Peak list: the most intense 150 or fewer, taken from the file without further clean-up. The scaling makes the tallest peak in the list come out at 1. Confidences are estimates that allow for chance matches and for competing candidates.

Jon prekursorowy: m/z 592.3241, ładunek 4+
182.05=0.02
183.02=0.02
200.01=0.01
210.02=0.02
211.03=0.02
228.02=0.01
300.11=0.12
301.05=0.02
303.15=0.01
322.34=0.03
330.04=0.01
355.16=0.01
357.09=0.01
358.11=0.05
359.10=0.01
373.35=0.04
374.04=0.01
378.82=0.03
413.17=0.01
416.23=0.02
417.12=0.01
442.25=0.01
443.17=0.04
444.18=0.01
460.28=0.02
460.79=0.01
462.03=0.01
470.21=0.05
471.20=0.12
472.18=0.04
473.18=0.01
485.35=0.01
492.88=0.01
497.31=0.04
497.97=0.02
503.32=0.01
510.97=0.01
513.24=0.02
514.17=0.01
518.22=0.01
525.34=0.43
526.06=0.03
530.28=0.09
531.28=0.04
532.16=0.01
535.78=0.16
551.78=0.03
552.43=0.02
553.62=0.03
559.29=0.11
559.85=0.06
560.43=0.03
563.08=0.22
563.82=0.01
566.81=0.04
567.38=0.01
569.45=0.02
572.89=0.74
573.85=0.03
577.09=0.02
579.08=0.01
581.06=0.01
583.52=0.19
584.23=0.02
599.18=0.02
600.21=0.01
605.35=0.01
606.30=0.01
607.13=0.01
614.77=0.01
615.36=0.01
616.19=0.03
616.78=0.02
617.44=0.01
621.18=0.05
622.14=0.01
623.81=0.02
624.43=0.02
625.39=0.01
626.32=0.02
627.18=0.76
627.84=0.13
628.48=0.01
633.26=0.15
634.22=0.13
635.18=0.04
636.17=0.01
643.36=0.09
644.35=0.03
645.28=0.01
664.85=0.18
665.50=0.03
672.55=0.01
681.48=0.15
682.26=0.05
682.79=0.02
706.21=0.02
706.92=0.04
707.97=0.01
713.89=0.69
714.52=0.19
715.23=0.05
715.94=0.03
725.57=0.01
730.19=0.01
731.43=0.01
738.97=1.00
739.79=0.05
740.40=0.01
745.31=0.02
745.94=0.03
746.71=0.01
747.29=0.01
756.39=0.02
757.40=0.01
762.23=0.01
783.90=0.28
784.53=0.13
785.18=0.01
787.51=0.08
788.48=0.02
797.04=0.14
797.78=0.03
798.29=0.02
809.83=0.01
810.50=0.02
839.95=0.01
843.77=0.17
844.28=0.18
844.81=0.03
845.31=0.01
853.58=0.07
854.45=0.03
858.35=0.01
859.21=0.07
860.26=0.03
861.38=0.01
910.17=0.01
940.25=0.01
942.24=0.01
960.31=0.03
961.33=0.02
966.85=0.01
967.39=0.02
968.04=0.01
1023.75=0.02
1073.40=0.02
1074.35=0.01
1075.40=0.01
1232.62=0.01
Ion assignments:
  416.23 y3 +IKR
  530.28 y4 +N
  643.36 y5 +L
  756.39 y6 +I
  559.29 y9++ +PTY
  623.81 y10++ +E
  681.48 y11++ +D
  572.89 y14+++ +PEK
  627.18 y15+++ +Y
  713.89 y17+++ +FL
  471.20 b4-NH3
  633.26 b5-H2O
  797.04 b13-H2O++
  664.85 y16+++ or b11-H2O++
  417.12 y3 iso1
  472.18 b4-NH3 iso1
  644.35 y5 iso1
  757.40 y6 iso1
First choice: QVFLYPEKDEPTYILNIKR
Confidence: 90%
Formula: C111H172N26O31
Theoretical neutral mass: 2365.2682 Da
Precursor mass error: -0.4 ppm
Matched intensity: 37%
Observed mass: 2365.267 Da
Order not shown by the fragments: Q1-V2, F3-L4, P6-K8, P11-Y13, I17-R19

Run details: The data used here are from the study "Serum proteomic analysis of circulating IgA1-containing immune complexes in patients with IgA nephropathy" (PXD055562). Species of origin: Homo sapiens. Enzyme: trypsin. Note that the instrument was LTQ Orbitrap Velos. The fragment scans are low resolution (about ±0.5 m/z).